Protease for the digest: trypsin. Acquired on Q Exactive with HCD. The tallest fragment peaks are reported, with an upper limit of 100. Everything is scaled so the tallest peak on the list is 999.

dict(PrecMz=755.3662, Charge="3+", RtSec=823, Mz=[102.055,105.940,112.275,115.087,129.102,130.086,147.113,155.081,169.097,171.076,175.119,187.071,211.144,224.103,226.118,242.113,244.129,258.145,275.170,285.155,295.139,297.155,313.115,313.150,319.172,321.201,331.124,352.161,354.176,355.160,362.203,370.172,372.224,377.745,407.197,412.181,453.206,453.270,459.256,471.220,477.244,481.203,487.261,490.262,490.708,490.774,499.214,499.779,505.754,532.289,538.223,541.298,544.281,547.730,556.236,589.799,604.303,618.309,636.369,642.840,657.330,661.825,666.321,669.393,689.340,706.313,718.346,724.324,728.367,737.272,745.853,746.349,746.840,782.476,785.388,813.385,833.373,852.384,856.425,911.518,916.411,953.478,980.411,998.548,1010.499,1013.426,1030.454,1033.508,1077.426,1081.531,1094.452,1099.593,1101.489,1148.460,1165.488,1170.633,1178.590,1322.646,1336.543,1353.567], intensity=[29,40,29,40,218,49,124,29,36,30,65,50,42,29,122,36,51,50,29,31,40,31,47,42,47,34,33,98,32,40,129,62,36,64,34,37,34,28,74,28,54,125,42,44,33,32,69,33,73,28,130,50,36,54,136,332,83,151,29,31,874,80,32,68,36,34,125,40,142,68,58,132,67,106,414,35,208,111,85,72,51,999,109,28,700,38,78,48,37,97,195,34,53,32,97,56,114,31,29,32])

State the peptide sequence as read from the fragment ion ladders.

With m/z 755.3662 and charge 3+, the precursor has a neutral mass of 2263.077 Da.

Start at 19.018 (water plus a proton) and follow the y series from the C-terminus:
y1 147.113: +128.095 = K
y2 275.170: +128.057 = Q
y3 362.203: +87.033 = S
y4 490.262: +128.059 = Q
y5 604.303: +114.041 = N
y6 718.346: +114.043 = N
y7 833.373: +115.027 = D
y8 980.411: +147.038 = M(+15.99)
y9 1094.452: +114.041 = N
y10 1165.488: +71.036 = A
y12 1353.567: +188.079 = a gap consistent with G + M, or S + T
End of the y ladder to MH+: 910.52 = a gap, not read here

Reading from the N-terminal end, the b series starts at a proton (1.007):
b2 244.129: +243.122 = a gap consistent with D + K, or R + S
b3 372.224: +128.095 = K
b4 459.256: +87.032 = S
b6 669.393: +210.137 = a gap consistent with L/I + P
b7 782.476: +113.083 = L/I
b8 911.518: +129.042 = E
b9 998.548: +87.030 = S
b10 1099.593: +101.045 = T
b11 1170.633: +71.040 = A

Combined: [243.122 Da]KS[210.137 Da]LESTANM[Oxidation]DNNQSQK. These steps give only the mass of each gap. L stands for leucine or isoleucine, which have the same mass.

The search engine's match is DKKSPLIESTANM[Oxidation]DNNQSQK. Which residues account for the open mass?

- DK: calculated 243.122, observed 243.122
- PL: calculated 210.137, observed 210.137
The whole peptide comes to 2263.075 Da, against 2263.077 measured.

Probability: 0.99
Fragment matches:
imm E	102.055
y1-H2O	129.102
y1-NH3	130.086
y1	147.113
b2-H2O	226.118
b2	244.129
y2-NH3	258.145
y2	275.170
y3	362.203
b3	372.224
int. PLIE	453.270
b4	459.256
y4	490.262
y8^2	490.708
b9-H2O^2	490.774
b9^2	499.779
b10-H2O^2	541.298
y9^2	547.730
y5	604.303
b12^2	642.840
b6	669.393
y6	718.346
b7	782.476
y7	833.373
b8	911.518
y8-CH4SO	916.411
y8	980.411
b9	998.548
y9-CH4SO	1030.454
y9-NH3	1077.426
y9	1094.452
b10	1099.593
y10-CH4SO	1101.489
y10-NH3	1148.460
y10	1165.488
b11	1170.633
y12-NH3	1336.543
y12	1353.567